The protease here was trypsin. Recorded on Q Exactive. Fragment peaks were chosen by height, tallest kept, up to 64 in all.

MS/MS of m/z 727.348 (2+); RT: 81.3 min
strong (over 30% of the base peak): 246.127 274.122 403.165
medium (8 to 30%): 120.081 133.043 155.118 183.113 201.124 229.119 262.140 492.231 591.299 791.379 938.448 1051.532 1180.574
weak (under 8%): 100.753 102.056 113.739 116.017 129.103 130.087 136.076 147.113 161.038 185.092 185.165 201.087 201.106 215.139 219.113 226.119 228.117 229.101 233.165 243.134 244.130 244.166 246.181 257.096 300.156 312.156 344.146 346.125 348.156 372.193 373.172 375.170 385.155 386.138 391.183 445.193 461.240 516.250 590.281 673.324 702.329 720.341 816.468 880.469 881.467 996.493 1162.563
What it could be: not identified